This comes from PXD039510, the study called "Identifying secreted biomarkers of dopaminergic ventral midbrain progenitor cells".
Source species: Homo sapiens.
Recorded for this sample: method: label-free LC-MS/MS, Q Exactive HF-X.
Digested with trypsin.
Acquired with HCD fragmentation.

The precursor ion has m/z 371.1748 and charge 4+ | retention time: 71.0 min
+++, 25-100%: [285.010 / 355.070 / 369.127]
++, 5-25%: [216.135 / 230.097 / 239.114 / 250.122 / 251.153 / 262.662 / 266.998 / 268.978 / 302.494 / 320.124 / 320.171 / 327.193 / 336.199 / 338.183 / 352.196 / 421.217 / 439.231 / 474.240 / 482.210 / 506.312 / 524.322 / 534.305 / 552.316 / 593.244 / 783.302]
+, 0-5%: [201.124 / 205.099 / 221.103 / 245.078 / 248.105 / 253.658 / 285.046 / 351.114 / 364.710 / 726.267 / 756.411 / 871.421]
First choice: SLHTLFGDELC(+119.00)K - 0.90
Modifications: cysteinylation on C11
Calculated mass: 1480.6690 Da
Explained intensity: 36%
Bonds covered: 8 of 11
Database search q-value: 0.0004
Protein: Albumin (ALB, P02769)
Residues: 89-100
Order not fixed by the main ion series: S1-L2, D8-E9, C11-K12
Fragment matches:
- y2, 369.127
- b5-H2O, 534.305
- b4, 439.231
- b4-H2O, 421.217
- b5, 552.316
- y3, 482.210
- b3, 338.183
- y6, 783.302
- internal FGD, 320.124
- internal LHT, 352.196
- a5, 524.322
- y4-H2O, 593.244
- b3-H2O, 320.171
- b7, 756.411
- y2-H2O, 351.114
- b2, 201.124